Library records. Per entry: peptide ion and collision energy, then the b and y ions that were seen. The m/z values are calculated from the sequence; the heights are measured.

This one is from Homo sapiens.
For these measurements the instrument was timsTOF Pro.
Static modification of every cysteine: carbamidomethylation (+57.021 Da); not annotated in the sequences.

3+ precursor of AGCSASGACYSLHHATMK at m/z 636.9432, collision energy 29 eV
278.1533[4465] y2+;
289.0965[3301] b3+;
376.1285[2524] b4+;
379.2010[5630] y3+;
447.1656[6797] b5+;
450.2381[4661] y4+;
462.7396[6118] y8++;
534.1977[5923] b6+;
544.2713[6602] y9++;
587.2970[6797] y5+;
624.2866[9517] y10++;
659.8052[5049] y11++;
688.3159[9321] y12++;
724.3559[5049] y6+;
731.8319[10000] y13++;
767.3505[8447] y14++;
810.8665[7959] y15++;
816.3381[3010] b16++;
837.4399[3884] y7+;
890.8818[3108] y16++;
924.4720[3496] y8+;
1087.5353[7280] y9+;
1247.5659[3787] y10+;
1375.6245[2039] y12+;
1462.6566[2427] y13+

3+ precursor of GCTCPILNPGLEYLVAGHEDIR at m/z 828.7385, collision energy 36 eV
218.0594[5298] b2+;
288.2030[5000] y2+;
319.1071[3899] b3+;
479.1377[4900] b4+;
505.2749[3201] y9++;
532.2725[3899] y4+;
586.8066[5000] y10++;
669.3315[4299] y5+;
689.2745[3101] b6+;
726.3529[2300] y6+;
784.9070[3999] y14++;
797.3900[9800] y7+;
802.3586[1000] b7+;
841.9285[5200] y15++;
896.4584[3000] y8+;
898.4705[5200] y16++;
916.4016[6201] b8+;
955.0125[1200] y17++;
1003.5389[10000] y18++;
1009.5425[4600] y9+;
1083.5542[2200] y19++;
1099.0062[4600] b20++;
1134.0781[3899] y20++;
1172.6058[6201] y10+;
1301.6484[2200] y11+;
1312.6024[1899] b12+;
1475.6658[3301] b13+;
1568.8068[900] y14+

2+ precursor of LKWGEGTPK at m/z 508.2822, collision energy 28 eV
244.1656[3999] y2+;
402.2347[10000] y4+;
531.2773[7202] y5+;
614.3297[9399] b5+;
772.3988[4399] b7+

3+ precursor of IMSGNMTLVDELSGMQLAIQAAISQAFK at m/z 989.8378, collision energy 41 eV
332.1638[2316] b3+;
365.2183[5264] y3+;
493.2769[9893] y4+;
503.2282[3474] b5+;
538.8086[2632] y10++;
580.3090[9160] y5+;
630.8691[5156] y12++;
634.2687[7686] b6+;
693.3930[5264] y6+;
735.3164[3157] b7+;
764.4301[10000] y7+;
835.4672[3157] y8+;
848.4005[4106] b8+;
947.4689[3474] b9+;
963.5258[3789] y9+;
1011.0222[8735] y19++;
1060.5564[1053] y20++;
1062.4958[2842] b10+;
1076.6099[6528] y10+;
1147.6470[4946] y11+;
1191.5385[2211] b11+;
1260.7311[3579] y12+;
1304.6224[4946] b12+;
1388.7897[947] y13+;
1391.6545[3474] b13+;
1576.8516[2106] y15+;
1579.7164[1053] b15+

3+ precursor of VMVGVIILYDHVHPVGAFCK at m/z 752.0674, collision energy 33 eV
307.1435[4602] y2+;
387.2061[5239] b4+;
486.2745[5396] b5+;
599.3585[1904] b6+;
633.8060[9683] y11++;
771.8798[7144] y13++;
778.3916[1428] y7+;
828.4218[4285] y14++;
884.9638[1587] y15++;
900.9951[10000] b17++;
934.4980[2222] y16++;
963.0087[9839] y17++;
1012.5430[7778] y18++;
1078.0632[3650] y19++

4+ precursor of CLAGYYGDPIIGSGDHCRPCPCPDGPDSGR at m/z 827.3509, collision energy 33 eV
274.1220[3940] b2+;
319.1725[2878] y3+;
345.1591[7119] b3+;
402.1806[5454] b4+;
565.2439[7271] b5+;
588.2736[6362] y6+;
728.3073[7271] b6+;
900.3557[1818] b8+;
1042.4100[5000] y19++;
1110.4924[5757] b10+;
1204.0204[10000] y22++;
1360.0614[7119] b24++

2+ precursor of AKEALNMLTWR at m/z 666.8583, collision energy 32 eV
329.1819[5811] b3+;
462.2459[4475] y3+;
513.3031[4380] b5+;
575.3300[10000] y4+;
706.3705[4475] y5+;
820.4134[6572] y6+;
933.4975[4856] y7+;
1004.5346[5142] y8+;
1133.5771[6382] y9+;
1261.6721[3523] y10+

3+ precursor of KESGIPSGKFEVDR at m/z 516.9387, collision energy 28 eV
258.1448[6431] b2+;
290.1459[9141] y2+;
516.2797[8716] b10++;
517.7669[8428] y9++;
518.2569[9712] y4+;
646.3357[9570] y12++;
710.8570[10000] y13++

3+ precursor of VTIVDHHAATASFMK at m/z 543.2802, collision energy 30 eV
278.1533[10000] y2+;
425.2217[7085] y3+;
482.2395[7637] y9++;
512.2537[3057] y4+;
550.7689[8887] y10++;
608.2824[3611] y11++;
714.3586[7363] y13++;
764.8824[7500] y14++;
826.4128[3472] y8+;
963.4717[7500] y9+;
1215.5575[4583] y11+

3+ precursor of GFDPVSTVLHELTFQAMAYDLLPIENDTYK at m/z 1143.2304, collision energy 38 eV
310.1761[1075] y2+;
490.2402[10000] y8++;
526.2507[3333] y4+;
640.2937[5161] y5+;
769.3363[2366] y6+;
871.9410[2473] b16++;
882.4203[3118] y7+;
937.4613[1183] b17++;
942.9561[3655] y16++;
972.9799[4409] b18++;
979.4731[7202] y8+;
1016.4902[4194] y17++;
1054.5115[4517] b19++;
1092.5571[2795] y9+;
1112.0250[8174] b20++;
1168.5670[2473] b21++;
1205.6412[4946] y10+;
1225.1090[6021] b22++;
1295.6631[2903] b12+;
1320.6682[2903] y11+;
1330.1775[2151] b24++;
1394.6987[968] b25++;
1396.7107[5054] b13+;
1483.7314[4839] y12+;
1509.2336[1936] b27++;
1554.7687[6665] y13+;
1554.7836[1075] y27++;
1671.8376[5054] b15+;
1685.8312[1183] y29++

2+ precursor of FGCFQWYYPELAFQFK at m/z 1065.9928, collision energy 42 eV
365.1278[6479] b3+;
512.1962[2534] b4+;
569.3082[10000] y4+;
640.2548[8169] b5+;
640.3453[8311] y5+;
753.4294[3098] y6+;
826.3341[6196] b6+;
882.4720[3381] y7+;
979.5247[9014] y8+;
989.3975[1549] b7+;
1142.5881[7886] y9+;
1152.4608[3521] b8+;
1305.6514[2957] y10+;
1491.6401[1267] b11+;
1491.7307[4648] y11+;
1619.7893[1267] y12+

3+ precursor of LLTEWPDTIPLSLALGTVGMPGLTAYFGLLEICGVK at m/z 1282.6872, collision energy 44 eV
303.2027[10000] y3+;
457.2657[5972] b4+;
463.2333[7012] y4+;
576.3174[9351] y5+;
643.3450[5322] b5+;
705.3600[1169] y6+;
818.4440[3118] y7+;
869.4658[4934] y16++;
956.4724[1169] b8+;
988.5496[5972] y9+;
1063.5548[6621] y20++;
1069.5564[3247] b9+;
1135.6180[1169] y10+;
1184.1262[2338] y23++;
1284.1842[7793] y25++;
1298.6813[1169] y11+;
1366.7253[1299] b12+;
1369.7184[2727] y12+;
1389.2527[5322] y27++;
1602.3584[5063] y31++

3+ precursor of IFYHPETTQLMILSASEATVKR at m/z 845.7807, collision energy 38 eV
431.2431[2620] y8++;
474.7591[6309] y9++;
503.3300[4761] y4+;
531.3011[4404] y10++;
559.2693[10000] b9++;
561.2820[6309] b4+;
574.3671[3928] y5+;
615.8113[2620] b10++;
658.3348[4167] b5+;
681.3315[6191] b11++;
703.4097[2500] y6+;
737.8736[3333] b12++;
787.3774[7021] b6+;
790.4418[4644] y7+;
861.4789[3928] y8+;
939.5037[5239] y17++;
948.5109[1071] y9+;
981.4875[5835] b17++;
988.0301[3572] y18++;
1061.5950[5596] y10+;
1117.5312[5356] b9+;
1174.6790[1071] y11+;
1230.6154[3572] b10+;
1361.6559[2500] b11+;
1474.7399[5713] b12+;
1587.8240[1071] b13+